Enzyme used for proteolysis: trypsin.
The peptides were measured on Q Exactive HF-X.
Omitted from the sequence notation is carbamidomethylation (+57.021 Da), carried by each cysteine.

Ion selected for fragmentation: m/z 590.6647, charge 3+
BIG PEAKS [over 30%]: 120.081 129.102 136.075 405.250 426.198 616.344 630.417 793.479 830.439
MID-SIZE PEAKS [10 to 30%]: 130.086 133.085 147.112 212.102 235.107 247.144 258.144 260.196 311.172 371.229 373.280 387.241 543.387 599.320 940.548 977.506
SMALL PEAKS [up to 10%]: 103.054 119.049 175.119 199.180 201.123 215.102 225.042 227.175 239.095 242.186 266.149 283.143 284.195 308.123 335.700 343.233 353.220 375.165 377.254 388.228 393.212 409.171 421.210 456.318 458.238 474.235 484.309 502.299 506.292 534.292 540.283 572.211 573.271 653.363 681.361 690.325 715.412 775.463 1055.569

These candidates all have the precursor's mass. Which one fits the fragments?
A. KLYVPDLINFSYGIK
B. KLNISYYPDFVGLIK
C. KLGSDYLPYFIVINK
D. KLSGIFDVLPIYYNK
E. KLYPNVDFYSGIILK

Choice E (KLYPNVDFYSGIILK).

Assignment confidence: confident
Interpreted peaks: 120.081 = immonium F, 129.102 = y1-H2O, 130.086 = y1-NH3, 136.075 = immonium Y, 147.112 = y1, 199.180 = int. II-CO, 212.102 = int. PN, 215.102 = int. VD, 227.175 = int. II, 242.186 = b2, 258.144 = int. SGI, 260.196 = y2, 284.195 = int. GII, 308.123 = int. YSG, 311.172 = int. PNV, 371.229 = int. SGII, 373.280 = y3, 375.165 = int. YPN, 377.254 = a3, 387.241 = b3-H2O, 405.250 = b3, 421.210 = int. YSGI, 426.198 = int. PNVD, 474.235 = int. YPNV, 502.299 = b4, 543.387 = y5, 599.320 = b5-NH3, 616.344 = b5, 630.417 = y6, 715.412 = b6, 775.463 = y7-H2O, 793.479 = y7, 830.439 = b7, 940.548 = y8, 977.506 = b8, 1055.569 = y9